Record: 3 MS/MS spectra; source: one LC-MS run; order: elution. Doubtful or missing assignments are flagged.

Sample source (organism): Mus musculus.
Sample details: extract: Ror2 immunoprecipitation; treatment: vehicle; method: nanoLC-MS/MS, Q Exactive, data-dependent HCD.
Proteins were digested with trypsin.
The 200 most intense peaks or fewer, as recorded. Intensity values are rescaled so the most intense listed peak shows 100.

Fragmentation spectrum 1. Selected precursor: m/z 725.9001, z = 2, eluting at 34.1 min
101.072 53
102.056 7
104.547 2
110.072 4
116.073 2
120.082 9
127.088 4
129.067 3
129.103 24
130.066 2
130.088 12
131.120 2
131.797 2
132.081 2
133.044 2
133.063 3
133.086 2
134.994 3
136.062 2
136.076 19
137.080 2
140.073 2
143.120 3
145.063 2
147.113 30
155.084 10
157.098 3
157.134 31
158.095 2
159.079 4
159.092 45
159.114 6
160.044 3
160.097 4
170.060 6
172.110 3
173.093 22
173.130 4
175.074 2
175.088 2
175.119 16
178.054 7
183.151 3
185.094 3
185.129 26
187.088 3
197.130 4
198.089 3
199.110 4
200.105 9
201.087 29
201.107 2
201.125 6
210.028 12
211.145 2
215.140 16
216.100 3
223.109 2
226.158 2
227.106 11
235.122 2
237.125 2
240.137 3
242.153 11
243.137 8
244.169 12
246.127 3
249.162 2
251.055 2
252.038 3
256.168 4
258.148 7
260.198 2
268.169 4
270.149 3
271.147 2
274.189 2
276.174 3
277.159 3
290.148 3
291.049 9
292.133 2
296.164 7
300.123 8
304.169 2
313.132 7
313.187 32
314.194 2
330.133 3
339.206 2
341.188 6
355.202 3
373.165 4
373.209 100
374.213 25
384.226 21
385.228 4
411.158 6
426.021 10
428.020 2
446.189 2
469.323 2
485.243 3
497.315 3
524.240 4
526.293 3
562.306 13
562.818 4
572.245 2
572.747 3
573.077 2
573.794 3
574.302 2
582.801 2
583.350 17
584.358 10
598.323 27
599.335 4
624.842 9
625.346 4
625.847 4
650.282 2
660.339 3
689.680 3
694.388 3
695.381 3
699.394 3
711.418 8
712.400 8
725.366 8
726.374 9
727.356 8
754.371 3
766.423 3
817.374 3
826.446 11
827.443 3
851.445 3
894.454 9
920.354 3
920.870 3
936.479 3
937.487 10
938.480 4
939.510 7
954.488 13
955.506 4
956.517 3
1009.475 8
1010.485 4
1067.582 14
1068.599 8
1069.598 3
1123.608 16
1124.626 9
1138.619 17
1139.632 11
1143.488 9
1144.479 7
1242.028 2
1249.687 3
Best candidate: ALQALQNEPIPEK [almost certain, 99%]
PTMs: none | Formula: C64H107N17O21 | Mass error: +2.0 ppm | Explained intensity: 42% | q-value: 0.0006 | Order taken from the database: A1-L2, P9-I10, P11-E12
Ions assigned: 101.072 [immonium Q]; 102.056 [immonium E]; 129.103 [y1-H2O]; 130.088 [y1-NH3]; 147.113 [y1]; 157.134 [a2]; 185.129 [b2]; 258.148 [y2-H2O]; 296.164 [b3-NH3]; 313.187 [b3]; 355.202 [y3-H2O]; 373.209 [y3]; 374.213 [y3 M+1]; 384.226 [b4]; 385.228 [b4 M+1]; 497.315 [b5]; 583.350 [y5]; 584.358 [y5 M+1]; 624.842 [y11-H2O 2+]; 625.346 [y11-H2O 2+ M+1]; 625.847 [y11-H2O 2+ M+2]; 694.388 [y6-H2O]; 712.400 [y6]; 826.446 [y7]; 827.443 [y7 M+1]; 851.445 [b8-NH3]; 936.479 [y8-H2O]; 954.488 [y8]; 1067.582 [y9]; 1138.619 [y10]; 1139.632 [y10 M+1]

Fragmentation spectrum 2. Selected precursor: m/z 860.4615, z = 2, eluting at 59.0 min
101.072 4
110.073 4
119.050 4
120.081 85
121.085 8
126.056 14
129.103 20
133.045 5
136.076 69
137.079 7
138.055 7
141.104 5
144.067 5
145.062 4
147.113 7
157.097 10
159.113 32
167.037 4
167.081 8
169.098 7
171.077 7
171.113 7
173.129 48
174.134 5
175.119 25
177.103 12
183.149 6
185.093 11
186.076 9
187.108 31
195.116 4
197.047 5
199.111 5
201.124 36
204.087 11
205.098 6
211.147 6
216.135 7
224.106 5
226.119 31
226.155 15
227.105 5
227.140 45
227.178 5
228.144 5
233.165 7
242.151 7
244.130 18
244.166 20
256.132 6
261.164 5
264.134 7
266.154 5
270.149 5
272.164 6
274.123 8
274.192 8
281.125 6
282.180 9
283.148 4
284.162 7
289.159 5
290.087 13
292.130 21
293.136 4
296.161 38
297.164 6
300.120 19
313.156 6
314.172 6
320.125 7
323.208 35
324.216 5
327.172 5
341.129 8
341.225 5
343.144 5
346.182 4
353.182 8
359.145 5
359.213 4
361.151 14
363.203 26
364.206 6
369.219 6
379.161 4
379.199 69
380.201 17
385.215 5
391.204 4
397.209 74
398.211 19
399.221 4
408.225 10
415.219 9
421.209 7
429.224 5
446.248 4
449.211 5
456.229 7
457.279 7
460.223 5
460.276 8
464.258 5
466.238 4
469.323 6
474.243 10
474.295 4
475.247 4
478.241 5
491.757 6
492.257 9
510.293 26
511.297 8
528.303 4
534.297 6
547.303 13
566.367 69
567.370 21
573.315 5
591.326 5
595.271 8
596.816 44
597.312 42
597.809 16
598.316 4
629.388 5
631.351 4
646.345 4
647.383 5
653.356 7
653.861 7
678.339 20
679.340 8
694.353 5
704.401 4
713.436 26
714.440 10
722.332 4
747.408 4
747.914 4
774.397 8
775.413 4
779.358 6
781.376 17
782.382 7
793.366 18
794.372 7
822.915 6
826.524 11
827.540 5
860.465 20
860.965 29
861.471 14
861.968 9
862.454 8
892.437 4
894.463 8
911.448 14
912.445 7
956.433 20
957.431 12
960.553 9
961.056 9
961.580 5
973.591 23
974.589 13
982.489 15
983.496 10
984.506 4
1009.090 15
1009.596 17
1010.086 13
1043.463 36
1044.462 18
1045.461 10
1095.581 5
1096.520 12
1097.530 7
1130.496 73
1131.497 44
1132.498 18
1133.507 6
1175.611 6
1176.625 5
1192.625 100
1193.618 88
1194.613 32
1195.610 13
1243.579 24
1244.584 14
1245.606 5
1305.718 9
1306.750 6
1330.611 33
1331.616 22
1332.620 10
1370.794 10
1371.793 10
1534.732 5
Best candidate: not identified

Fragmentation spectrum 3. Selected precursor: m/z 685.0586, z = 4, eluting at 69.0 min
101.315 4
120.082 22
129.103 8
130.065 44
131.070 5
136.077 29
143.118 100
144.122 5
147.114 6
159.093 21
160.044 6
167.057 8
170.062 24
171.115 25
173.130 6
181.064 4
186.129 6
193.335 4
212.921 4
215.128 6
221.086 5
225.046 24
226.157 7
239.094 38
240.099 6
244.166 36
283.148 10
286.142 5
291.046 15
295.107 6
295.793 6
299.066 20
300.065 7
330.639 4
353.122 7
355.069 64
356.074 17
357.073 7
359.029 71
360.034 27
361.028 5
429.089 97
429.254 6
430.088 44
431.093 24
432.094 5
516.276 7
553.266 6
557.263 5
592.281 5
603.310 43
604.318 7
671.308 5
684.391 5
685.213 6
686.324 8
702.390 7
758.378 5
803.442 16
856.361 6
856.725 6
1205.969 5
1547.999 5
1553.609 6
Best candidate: no peptide assigned